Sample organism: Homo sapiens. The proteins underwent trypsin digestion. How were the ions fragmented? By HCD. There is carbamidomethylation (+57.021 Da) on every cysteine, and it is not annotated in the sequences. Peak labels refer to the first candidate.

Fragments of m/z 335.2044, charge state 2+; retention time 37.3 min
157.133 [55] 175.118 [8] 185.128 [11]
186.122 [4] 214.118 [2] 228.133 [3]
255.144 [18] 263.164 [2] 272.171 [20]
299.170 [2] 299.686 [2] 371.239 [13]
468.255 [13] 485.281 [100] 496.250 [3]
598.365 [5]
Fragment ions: y4 = 485.281 | a2 = 157.133 | y2 = 272.171 | y2-17 = 255.144 | y4-17 = 468.255 | y3 = 371.239 | b2 = 185.128 | y1 = 175.118 | y5 = 598.365 | internal NV-28 = 186.122 | internal LN = 228.133 | b3 = 299.170 | internal NV = 214.118 | y5(2+) = 299.686
Proposed peptide: ALNVPR
P(correct): 99%
Other candidates: nothing close
Chemical formula: C29H52N10O8
Calculated monoisotopic mass: 668.3970 Da
Precursor error: -4.0 ppm
Backbone bonds with an ion: 5 of 5
Protein: Matrilin-4 (MATN4, O95460)
Neutral mass: 668.394 Da
Order taken from the database: none